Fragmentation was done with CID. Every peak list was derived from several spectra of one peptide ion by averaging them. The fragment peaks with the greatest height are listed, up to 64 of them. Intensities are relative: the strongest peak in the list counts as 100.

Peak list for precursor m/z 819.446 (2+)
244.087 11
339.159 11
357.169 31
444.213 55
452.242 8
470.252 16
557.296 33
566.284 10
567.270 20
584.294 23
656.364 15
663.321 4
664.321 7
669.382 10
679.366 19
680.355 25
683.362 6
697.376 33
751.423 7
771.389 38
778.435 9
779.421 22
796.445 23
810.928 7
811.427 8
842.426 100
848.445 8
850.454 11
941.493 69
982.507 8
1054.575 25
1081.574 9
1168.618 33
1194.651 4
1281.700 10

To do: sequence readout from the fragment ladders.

The uncharged mass of the precursor at m/z 819.446 (2+) is 1636.877 Da.

y series | from C-terminus | start H2O + H+ (19.018):
y? 444.213: +425.195 = an unresolved gap
y? 557.296: +113.083 = L/I
y? 656.364: +99.068 = V
y? 771.389: +115.025 = D
y? 842.426: +71.037 = A
y? 941.493: +99.067 = V
y? 1054.575: +113.082 = L/I
y? 1168.618: +114.043 = N
y? 1281.700: +113.082 = L/I
Interval from the last y ion to the full peptide (MH+): 356.18 = an unresolved gap

b series, N-terminal end first, starting from the mass of a proton (1.007):
b2 244.087: +243.080 = a gap (could be D + Q, or E + N, in either order)
b3 357.169: +113.082 = L/I
b4 470.252: +113.083 = L/I
b5 584.294: +114.042 = N
b6 697.376: +113.082 = L/I
b7 796.445: +99.069 = V
b? 982.507: +186.062 = a gap (could be W, or A + D, or E + G, in either order)
b? 1081.574: +99.067 = V
b? 1194.651: +113.077 = L/I
Last b ion to MH+ minus water: 425.22 = an unresolved gap

These steps get as far as (243.080 Da)LLNLVADVL(425.195 Da), leaving the gaps open. L stands for leucine or isoleucine, which have the same mass.

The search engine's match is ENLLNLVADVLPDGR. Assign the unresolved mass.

243.080 = EN (calculated 243.086)
425.195 = PDGR (calculated 425.202)
Total: 1636.878 Da calculated, 1636.877 Da from the precursor.

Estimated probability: 0.99
Annotated peaks: 244.087: b2, 339.159: b3-H2O, 357.169: b3, 444.213: y4, 452.242: b4-H2O, 470.252: b4, 557.296: y5, 566.284: b5-H2O, 567.270: b5-NH3, 584.294: b5, 656.364: y6, 669.382: a6, 679.366: b6-H2O, 680.355: b6-NH3, 697.376: b6, 771.389: y7, 778.435: b7-H2O, 779.421: b7-NH3, 796.445: b7, 810.928: p-NH3 2+, 811.427: p-NH3 2+ isotope, 842.426: y8, 850.454: b8-NH3, 941.493: y9, 982.507: b9, 1054.575: y10, 1081.574: b10, 1168.618: y11, 1194.651: b11, 1281.700: y12